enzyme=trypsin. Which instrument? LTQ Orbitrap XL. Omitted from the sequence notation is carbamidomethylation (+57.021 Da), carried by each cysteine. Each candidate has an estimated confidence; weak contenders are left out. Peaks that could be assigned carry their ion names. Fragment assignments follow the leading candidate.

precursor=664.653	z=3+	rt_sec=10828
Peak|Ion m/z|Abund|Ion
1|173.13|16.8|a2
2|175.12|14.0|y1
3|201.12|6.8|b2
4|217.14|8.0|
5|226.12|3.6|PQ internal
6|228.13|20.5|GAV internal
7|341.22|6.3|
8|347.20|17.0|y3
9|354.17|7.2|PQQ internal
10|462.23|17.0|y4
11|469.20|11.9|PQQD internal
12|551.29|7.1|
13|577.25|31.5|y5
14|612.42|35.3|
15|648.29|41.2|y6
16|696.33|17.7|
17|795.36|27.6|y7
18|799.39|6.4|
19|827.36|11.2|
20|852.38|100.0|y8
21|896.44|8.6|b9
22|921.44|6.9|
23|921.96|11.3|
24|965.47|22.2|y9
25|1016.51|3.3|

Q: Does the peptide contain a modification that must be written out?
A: None to report.

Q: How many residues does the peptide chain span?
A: 19 amino acid residues.

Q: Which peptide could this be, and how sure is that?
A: SLPQQDGAVMLGFADDATR (confidence 0.85)

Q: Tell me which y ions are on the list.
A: y1, y3, y4, y5, y6, y7, y8 and y9.

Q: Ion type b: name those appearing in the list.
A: b2 and b9.